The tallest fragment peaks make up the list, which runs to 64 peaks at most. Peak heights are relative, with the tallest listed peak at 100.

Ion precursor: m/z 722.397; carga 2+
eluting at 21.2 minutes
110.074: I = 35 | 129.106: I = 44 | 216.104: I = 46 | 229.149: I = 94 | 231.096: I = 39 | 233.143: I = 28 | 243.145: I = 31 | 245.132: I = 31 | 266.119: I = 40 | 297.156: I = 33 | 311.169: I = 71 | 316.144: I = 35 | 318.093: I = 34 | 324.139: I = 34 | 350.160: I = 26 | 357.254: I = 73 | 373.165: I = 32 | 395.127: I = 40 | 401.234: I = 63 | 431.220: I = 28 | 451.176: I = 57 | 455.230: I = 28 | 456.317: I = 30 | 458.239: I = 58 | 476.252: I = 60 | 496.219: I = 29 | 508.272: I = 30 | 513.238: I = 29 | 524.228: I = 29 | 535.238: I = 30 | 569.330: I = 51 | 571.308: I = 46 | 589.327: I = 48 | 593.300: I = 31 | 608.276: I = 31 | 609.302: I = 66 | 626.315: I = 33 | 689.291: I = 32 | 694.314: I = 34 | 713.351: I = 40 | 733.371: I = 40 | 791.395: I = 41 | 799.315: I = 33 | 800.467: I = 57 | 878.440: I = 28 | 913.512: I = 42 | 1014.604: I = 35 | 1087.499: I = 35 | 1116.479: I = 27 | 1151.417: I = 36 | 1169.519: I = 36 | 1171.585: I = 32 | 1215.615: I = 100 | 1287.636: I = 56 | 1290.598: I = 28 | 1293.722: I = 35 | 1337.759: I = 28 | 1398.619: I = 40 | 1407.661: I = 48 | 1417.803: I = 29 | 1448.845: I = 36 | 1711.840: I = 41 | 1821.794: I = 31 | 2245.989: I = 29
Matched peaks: y2 +PI 229.15 | y3 +K 357.25 | y4 +V 456.32 | y7 +QSE 800.47 | y8 +L 913.51 | y9 +T 1014.60 | b10 1087.50 | b11 +K 1215.62 | b5-H2O 513.24 | b6-H2O 626.32 | int SEV 316.14
Interpretation: LDNSTLQSEVKPI
Estimated probability: 0.99
PTMs: none | Chemical formula: C62H106N16O23 | Monoisotopic mass: 1442.7617 Da | Bond coverage: 6 of 12 | Stretches of unproven order: L1-S4, Q7-E9, P12-I13

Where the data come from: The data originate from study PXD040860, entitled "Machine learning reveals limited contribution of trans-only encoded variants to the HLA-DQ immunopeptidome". The sample was taken from Homo sapiens. HLA-DQ-bound peptides were purified with an HLA-DQ-specific antibody from 16 HLA-homozygous B lymphoblastoid cell lines covering 14 frequent HLA-DQ molecules. The data were used to train and evaluate a peptide presentation predictor and to test whether trans-only HLA-DQ alpha/beta variants contribute to the HLA-DQ immunopeptidome. Each cell line's eluate was fractionated by reversed-phase HPLC, and each fraction was run separately. Proteolytic digestion was not part of the sample preparation. Data were collected on TripleTOF 5600.